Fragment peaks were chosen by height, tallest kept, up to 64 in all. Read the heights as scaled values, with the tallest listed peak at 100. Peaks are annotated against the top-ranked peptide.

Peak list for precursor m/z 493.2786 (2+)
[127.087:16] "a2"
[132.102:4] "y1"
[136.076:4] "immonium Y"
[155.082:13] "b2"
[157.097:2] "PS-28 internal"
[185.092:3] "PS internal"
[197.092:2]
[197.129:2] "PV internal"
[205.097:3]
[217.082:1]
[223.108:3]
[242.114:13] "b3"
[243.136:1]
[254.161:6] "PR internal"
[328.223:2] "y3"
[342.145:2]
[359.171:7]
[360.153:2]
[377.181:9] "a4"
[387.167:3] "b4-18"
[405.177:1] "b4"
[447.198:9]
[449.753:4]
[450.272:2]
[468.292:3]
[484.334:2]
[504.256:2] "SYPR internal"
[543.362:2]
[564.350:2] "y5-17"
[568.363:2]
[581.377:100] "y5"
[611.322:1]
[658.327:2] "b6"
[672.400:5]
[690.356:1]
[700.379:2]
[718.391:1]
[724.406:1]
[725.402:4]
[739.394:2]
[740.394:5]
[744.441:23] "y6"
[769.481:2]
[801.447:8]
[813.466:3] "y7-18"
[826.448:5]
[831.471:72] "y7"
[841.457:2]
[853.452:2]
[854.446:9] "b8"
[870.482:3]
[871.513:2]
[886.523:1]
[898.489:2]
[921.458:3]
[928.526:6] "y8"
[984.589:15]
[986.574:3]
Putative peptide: GPSYPRPVI
Estimated confidence: very high
Competing matches: none in contention
Calculated mass: 984.5393 Da
Cleavages seen: 6 of 8
Protein match: Pyruvate dehydrogenase protein X component, mitochondrial (PDHX, O00330)
Position in protein: 252-260
Precursor neutral mass: 984.543 Da

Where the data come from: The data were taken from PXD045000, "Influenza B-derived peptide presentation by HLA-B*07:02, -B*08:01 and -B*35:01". The sample was prepared from Homo sapiens. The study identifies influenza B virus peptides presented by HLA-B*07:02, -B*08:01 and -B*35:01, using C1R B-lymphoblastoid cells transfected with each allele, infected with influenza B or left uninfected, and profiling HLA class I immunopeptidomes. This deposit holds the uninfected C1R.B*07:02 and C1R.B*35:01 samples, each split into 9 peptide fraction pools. No enzymatic digestion preceded the measurement of these peptides. Acquisition instrument: Q Exactive.